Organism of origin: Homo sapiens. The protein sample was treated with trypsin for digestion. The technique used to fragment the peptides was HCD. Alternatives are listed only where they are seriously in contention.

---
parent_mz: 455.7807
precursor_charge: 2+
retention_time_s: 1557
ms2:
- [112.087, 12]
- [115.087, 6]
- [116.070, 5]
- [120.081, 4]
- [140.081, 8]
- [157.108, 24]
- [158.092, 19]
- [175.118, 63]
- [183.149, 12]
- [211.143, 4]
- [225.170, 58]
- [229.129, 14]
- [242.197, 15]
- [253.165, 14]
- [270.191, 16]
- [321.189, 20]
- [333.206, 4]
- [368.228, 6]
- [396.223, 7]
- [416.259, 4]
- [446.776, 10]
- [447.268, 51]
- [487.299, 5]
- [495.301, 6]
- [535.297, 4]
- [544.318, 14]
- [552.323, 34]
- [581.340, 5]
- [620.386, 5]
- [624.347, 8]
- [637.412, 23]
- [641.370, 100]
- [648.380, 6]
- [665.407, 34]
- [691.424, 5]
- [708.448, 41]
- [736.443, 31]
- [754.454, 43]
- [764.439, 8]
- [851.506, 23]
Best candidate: RLPGAGLAR
Match probability: 0.99
Close rivals: -
Chemical formula: C39H71N15O10 | Mass error: -4.4 ppm | Share of listed intensity explained: 83% | Organism: Homo sapiens | Stretches of unproven order: none
Interpreted peaks: 112.087 is imm R-NH3, 157.108 is y1-H2O, 158.092 is y1-NH3, 175.118 is y1, 183.149 is int. LP-CO, 211.143 is int. LP, 229.129 is y2-NH3, 242.197 is a2, 253.165 is b2-NH3, 270.191 is b2, 321.189 is y7++, 333.206 is b7++, 396.223 is int. PGAGL, 416.259 is y4, 446.776 is parent-H2O++, 447.268 is parent-NH3++, 487.299 is y5, 495.301 is b5, 535.297 is b6-NH3, 544.318 is y6, 552.323 is b6, 624.347 is y7-NH3, 637.412 is a7, 641.370 is y7, 648.380 is b7-NH3, 665.407 is b7, 708.448 is a8, 736.443 is b8, 754.454 is y8